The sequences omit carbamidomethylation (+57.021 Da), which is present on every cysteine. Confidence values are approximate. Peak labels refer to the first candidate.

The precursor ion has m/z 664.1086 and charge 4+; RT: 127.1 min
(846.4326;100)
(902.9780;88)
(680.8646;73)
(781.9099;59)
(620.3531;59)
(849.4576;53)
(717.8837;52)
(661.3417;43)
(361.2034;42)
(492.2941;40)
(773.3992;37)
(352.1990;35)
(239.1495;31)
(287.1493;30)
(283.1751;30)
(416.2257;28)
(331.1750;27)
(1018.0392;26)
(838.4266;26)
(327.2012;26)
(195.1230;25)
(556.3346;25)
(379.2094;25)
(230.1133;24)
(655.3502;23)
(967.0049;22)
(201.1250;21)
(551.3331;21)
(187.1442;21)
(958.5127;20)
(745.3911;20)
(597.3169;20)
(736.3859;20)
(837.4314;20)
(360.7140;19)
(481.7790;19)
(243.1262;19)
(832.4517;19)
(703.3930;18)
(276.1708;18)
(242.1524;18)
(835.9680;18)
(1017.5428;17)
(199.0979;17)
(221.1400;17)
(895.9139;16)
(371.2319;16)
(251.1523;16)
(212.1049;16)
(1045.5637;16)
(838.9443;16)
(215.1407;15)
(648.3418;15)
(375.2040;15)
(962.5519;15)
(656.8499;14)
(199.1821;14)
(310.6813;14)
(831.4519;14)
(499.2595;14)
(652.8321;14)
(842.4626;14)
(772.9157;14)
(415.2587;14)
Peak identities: 597.3169 (y10^2); 661.3417 (y11^2 +Q); 717.8837 (y12^2 +L); 781.9099 (y13^2 +Q); 846.4326 (y14^2 +E); 902.9780 (y15^2 +L); 967.0049 (y16^2 +Q); 1017.5428 (y17^2 +T); 251.1523 (b2 +HL); 379.2094 (b3 +Q); 492.2941 (b4 +L); 620.3531 (b5 +Q); 310.6813 (b5^2); 361.2034 (b6^2 +T); 849.4576 (b7 +Q); 962.5519 (b8 +L); 481.7790 (b8^2); 201.1250 (y2-17); 652.8321 (y11-17^2); 772.9157 (y13-18^2); 773.3992 (y13-17^2); 837.4314 (y14-18^2); 703.3930 (b6-18); 352.1990 (b6-18^2); 831.4519 (b7-18); 416.2257 (b7-18^2); 212.1049 (internal QT-18); 230.1133 (internal QT); 242.1524 (internal LQ); 1018.0392 (y17^2 13C)
Candidate: HLQLQTQLEQLQEETFRLEAAK, probability 99%
PTMs: none; Precursor error: +6.8 ppm; Share of listed intensity explained: 57%; Protein match: Protein Hook homolog 3 (HOOK3, Q86VS8); Protein's organism: Homo sapiens; Neutral mass: 2652.405 Da; Residues whose order the peaks leave open: H1-L2, E13-K22

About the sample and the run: This sample is of Homo sapiens origin. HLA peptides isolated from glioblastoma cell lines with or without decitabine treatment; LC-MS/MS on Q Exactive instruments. Sample details: material: glioblastoma cell line cells. Fragmentation method: HCD.